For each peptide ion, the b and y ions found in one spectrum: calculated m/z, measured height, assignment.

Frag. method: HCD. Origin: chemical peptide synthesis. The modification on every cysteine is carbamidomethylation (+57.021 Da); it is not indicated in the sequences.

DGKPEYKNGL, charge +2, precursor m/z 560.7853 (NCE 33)
132.102 3 y1+
173.056 1 b2+
189.123 6 y2+
301.151 15 b3+
303.166 5 y3+
398.203 1 b4+
409.706 2 b7++
410.714 14 y7++
431.261 10 y4+
466.727 3 b8++
474.761 10 y8++
495.238 6 b9++
503.272 16 y9++
527.246 4 b5+
594.325 16 y5+
690.309 6 b6+
818.404 6 b7+
820.420 100 y7+
989.469 1 b9+

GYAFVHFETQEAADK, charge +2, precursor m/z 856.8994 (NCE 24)
147.113 19 y1+
221.092 10 b2+
262.140 20 y2+
292.129 35 b3+
333.177 17 y3+
404.214 24 y4+
439.198 34 b4+
476.222 3 b8++
533.257 7 y5+
538.266 27 b5+
588.270 46 y10++
637.804 22 y11++
655.296 7 b11++
661.315 10 y6+
675.325 40 b6+
690.815 7 b12++
711.338 30 y12++
726.333 4 b13++
746.857 30 y13++
762.363 20 y7+
783.847 5 b14++
822.393 24 b7+
891.405 28 y8+
951.436 12 b8+
1038.474 56 y9+
1052.484 4 b9+
1175.533 100 y10+
1180.542 7 b10+
1274.601 26 y11+
1309.585 12 b11+
1380.622 12 b12+
1421.670 7 y12+
1451.659 17 b13+
1492.707 4 y13+
1566.686 16 b14+

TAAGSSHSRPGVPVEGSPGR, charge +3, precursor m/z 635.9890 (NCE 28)
173.092 44 b2+
175.119 12 y1+
244.129 10 b3+
399.709 29 y8++
473.247 10 y5+
505.244 6 b11++
554.778 32 b12++
603.305 8 b13++
612.274 10 b7+
647.847 19 y13++
716.376 20 y14++
717.360 6 b15++
759.892 29 y15++
798.410 29 y8+
803.408 10 y16++
831.919 53 y17++
867.438 100 y18++
1108.549 10 b12+